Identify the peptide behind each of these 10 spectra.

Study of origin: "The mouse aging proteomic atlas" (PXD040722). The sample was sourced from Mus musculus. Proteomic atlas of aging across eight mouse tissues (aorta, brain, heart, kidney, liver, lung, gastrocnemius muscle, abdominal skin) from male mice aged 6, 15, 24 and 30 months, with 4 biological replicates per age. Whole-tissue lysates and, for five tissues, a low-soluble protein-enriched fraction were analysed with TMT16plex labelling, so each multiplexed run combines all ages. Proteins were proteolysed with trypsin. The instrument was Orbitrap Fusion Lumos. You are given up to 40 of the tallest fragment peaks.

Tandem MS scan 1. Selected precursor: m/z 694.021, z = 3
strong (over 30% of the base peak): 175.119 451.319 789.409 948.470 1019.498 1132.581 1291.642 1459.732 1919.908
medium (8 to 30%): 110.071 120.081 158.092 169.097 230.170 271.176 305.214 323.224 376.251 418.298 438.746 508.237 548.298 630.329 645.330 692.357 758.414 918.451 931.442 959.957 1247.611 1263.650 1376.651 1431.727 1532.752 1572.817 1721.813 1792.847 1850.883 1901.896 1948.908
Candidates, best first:
#1 [+304.2071]-AGDREDITEPAIC[+45.9877]ALR | 0.90
Protein: Catenin beta-1 (Ctnnb1, Q02248)
Ion assignments: 175.119 (y1); 508.237 (y4); 692.357 (y6); 789.409 (y7); 918.451 (y8); 1019.498 (y9); 1132.581 (y10); 1247.611 (y11); 1376.651 (y12); 1532.752 (y13); 376.251 (b1); 548.298 (b3); 948.470 (b6); 1291.642 (b9); 1459.732 (b11); 1572.817 (b12); 1721.813 (b13); 1792.847 (b14); 158.092 (y1-NH3); 271.176 (y2-NH3); 931.442 (b6-NH3); 1263.650 (a9); 169.097 (internal PA); 305.214 (intact tag)

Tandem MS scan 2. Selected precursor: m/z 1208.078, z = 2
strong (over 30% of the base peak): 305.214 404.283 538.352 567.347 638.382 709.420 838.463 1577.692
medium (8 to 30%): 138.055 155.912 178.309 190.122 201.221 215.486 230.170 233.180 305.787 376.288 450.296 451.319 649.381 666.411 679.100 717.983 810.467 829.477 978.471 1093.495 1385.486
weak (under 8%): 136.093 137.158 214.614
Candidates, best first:
#1 [+304.2071]-VYAAEPSNADDC[+45.9877]YQSK[+304.2071] | 0.90
Protein: Serine racemase (Srr, Q9QZX7)
Ion assignments: 451.319 (y1); 538.352 (y2); 666.411 (y3); 829.477 (y4); 978.471 (y5); 1093.495 (y6); 1577.692 (y11); 404.283 (b1); 567.347 (b2); 638.382 (b3); 709.420 (b4); 838.463 (b5); 649.381 (y3-NH3); 376.288 (a1); 810.467 (a5); 305.214 (intact tag)

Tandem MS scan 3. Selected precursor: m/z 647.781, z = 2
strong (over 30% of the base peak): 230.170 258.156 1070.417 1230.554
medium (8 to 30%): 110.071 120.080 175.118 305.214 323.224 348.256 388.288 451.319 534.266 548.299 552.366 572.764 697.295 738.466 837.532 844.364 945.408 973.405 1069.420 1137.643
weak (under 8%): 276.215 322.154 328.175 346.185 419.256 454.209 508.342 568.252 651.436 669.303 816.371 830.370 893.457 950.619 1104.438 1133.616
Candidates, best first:
#1 [+304.2071]-C[+45.9877]NEFEM[+15.9949]R | 0.90
Protein: 1-phosphatidylinositol 4,5-bisphosphate phosphodiesterase gamma-1 (Plcg1, Q62077)
Ion assignments: 175.118 (y1); 322.154 (y2); 454.209 (b1); 568.252 (b2); 697.295 (b3); 844.364 (b4); 973.405 (b5); 258.156 (y2-CH4SO); 534.266 (y4-CH4SO); 669.303 (a3); 816.371 (a4); 945.408 (a5); 120.080 (Imm-F); 305.214 (intact tag)

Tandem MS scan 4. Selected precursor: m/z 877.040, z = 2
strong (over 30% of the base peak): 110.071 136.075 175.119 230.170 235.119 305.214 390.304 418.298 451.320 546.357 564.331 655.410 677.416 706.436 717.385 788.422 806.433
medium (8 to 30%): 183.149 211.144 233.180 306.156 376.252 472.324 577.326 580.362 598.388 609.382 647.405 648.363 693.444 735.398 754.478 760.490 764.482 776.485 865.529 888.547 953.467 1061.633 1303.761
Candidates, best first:
#1 (+304.21)-LQTLQTALEK(+304.21) | 0.99
PTMs: a TMTpro tag on the N-terminus and a TMTpro tag on K10 | Formula: C66[13C]14H139N15[15N]4O23 | Cleavages seen: 9 of 9 | Protein: Homeobox protein cut-like 1 (Cux1, P53564)
Ion assignments: 451.320 (y1); 580.362 (y2); 693.444 (y3); 764.482 (y4); 865.529 (y5); 418.298 (b1); 546.357 (b2); 647.405 (b3); 760.490 (b4); 888.547 (b5); 390.304 (a1); 305.214 (intact tag)

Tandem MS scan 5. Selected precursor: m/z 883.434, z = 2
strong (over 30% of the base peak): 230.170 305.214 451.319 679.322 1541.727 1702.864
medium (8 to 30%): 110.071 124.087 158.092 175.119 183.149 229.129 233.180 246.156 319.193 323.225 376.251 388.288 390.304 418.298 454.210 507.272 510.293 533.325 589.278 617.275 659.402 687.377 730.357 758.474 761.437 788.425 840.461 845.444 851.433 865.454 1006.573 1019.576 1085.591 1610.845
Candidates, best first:
#1 [+304.2071]-C[+45.9877]YLTM[+15.9949]TQALEAR | 0.90
Protein: Cytoplasmic dynein 1 heavy chain 1 (Dync1h1, Q9JHU4)
Ion assignments: 175.119 (y1); 246.156 (y2); 687.377 (y6); 788.425 (y7); 454.210 (b1); 617.275 (b2); 730.357 (b3); 158.092 (y1-NH3); 229.129 (y2-NH3); 1085.591 (y10-CH4SO); 589.278 (a2); 851.433 (parent-CH4SO++); 305.214 (intact tag)

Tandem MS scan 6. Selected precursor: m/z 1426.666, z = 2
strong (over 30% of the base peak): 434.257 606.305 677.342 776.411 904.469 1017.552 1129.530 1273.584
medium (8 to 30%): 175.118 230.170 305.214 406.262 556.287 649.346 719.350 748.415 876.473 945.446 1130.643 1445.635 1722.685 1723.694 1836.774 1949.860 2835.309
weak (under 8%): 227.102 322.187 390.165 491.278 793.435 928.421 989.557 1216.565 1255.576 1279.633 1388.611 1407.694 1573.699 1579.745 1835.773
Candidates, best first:
#1 [+304.2071]-EGDAVQLLC[+45.9877]QGDGSPSPEYSFFR | 0.90
Protein: Basal cell adhesion molecule (Bcam, Q9R069)
Ion assignments: 175.118 (y1); 322.187 (y2); 556.287 (y4); 719.350 (y5); 945.446 (y7); 1129.530 (y9); 1216.565 (y10); 1273.584 (y11); 1388.611 (y12); 1445.635 (y13); 1573.699 (y14); 1722.685 (y15); 1835.773 (y16); 434.257 (b1); 491.278 (b2); 606.305 (b3); 677.342 (b4); 776.411 (b5); 904.469 (b6); 1017.552 (b7); 1130.643 (b8); 1279.633 (b9); 1407.694 (b10); 1579.745 (b12); 928.421 (y7-NH3); 1255.576 (y11-H2O); 406.262 (a1); 649.346 (a4); 748.415 (a5); 876.473 (a6); 989.557 (a7); 227.102 (internal PE); 390.165 (internal PEY); 305.214 (intact tag)

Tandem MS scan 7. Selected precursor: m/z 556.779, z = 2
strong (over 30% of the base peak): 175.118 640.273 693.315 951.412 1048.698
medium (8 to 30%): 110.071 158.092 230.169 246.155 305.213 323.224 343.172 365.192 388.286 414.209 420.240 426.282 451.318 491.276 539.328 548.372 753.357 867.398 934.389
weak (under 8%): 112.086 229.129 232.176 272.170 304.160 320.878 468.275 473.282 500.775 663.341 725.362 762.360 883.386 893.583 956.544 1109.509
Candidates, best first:
#1 [+304.2071]-DAC[+45.9877]LNAR | 0.90
Protein: Sarcoplasmic/endoplasmic reticulum calcium ATPase 2 (Atp2a2, O55143)
Ion assignments: 175.118 (y1); 246.155 (y2); 473.282 (y4); 693.315 (y6); 420.240 (b1); 491.276 (b2); 640.273 (b3); 753.357 (b4); 867.398 (b5); 158.092 (y1-NH3); 229.129 (y2-NH3); 343.172 (y3-NH3); 725.362 (a4); 112.086 (Imm-R-NH3); 305.213 (intact tag)

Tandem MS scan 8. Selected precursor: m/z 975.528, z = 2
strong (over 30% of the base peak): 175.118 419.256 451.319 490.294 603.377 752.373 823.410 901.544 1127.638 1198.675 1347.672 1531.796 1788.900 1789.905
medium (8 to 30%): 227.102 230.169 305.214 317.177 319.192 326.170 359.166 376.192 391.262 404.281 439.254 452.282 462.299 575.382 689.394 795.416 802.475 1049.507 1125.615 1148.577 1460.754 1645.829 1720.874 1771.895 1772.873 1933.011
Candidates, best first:
#1 [+304.2071]-NALC[+45.9877]APEVISLINSR | 0.90
Protein: FAS-associated factor 2 (Faf2, Q3TDN2)
Ion assignments: 175.118 (y1); 376.192 (y3); 689.394 (y6); 802.475 (y7); 901.544 (y8); 1127.638 (y10); 1198.675 (y11); 1347.672 (y12); 1460.754 (y13); 1531.796 (y14); 419.256 (b1); 490.294 (b2); 603.377 (b3); 752.373 (b4); 823.410 (b5); 1049.507 (b7); 1148.577 (b8); 359.166 (y3-NH3); 391.262 (a1); 462.299 (a2); 575.382 (a3); 795.416 (a5); 227.102 (internal PE); 326.170 (internal PEV); 439.254 (internal PEVI); 305.214 (intact tag)

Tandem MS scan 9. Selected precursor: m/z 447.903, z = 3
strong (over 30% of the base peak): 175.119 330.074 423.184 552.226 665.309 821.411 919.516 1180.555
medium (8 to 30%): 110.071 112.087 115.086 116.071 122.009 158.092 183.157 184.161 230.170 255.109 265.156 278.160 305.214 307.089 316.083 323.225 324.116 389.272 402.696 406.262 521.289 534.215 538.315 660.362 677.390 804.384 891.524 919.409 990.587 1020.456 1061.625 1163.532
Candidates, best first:
#1 [+304.2071]-TDRLEVC[+45.9877]R | 0.90
Ion assignments: 175.119 (y1); 324.116 (y2); 423.184 (y3); 552.226 (y4); 665.309 (y5); 821.411 (y6); 406.262 (b1); 521.289 (b2); 677.390 (b3); 919.516 (b5); 158.092 (y1-NH3); 307.089 (y2-NH3); 534.215 (y4-H2O); 804.384 (y6-NH3); 402.696 (y6-NH3++); 919.409 (y7-NH3); 660.362 (b3-NH3); 891.524 (a5); 112.087 (Imm-R-NH3); 305.214 (intact tag)

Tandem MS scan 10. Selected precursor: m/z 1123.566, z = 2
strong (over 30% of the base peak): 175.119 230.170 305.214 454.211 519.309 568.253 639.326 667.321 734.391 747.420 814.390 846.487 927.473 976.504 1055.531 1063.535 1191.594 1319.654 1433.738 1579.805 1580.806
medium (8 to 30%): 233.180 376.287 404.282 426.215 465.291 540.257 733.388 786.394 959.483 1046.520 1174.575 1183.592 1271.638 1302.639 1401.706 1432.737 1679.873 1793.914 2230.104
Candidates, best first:
#1 [+304.2071]-C[+45.9877]NVFLQQSPSGSSATTLR | 0.90
Protein: Microtubule-actin cross-linking factor 1, isoforms 1/2/3/4 (Macf1, Q9QXZ0)
Ion assignments: 175.119 (y1); 976.504 (y10); 1063.535 (y11); 1191.594 (y12); 1319.654 (y13); 1432.737 (y14); 1579.805 (y15); 454.211 (b1); 568.253 (b2); 667.321 (b3); 814.390 (b4); 927.473 (b5); 1055.531 (b6); 1183.592 (b7); 959.483 (y10-NH3); 1174.575 (y12-NH3); 426.215 (a1); 540.257 (a2); 639.326 (a3); 786.394 (a4); 305.214 (intact tag)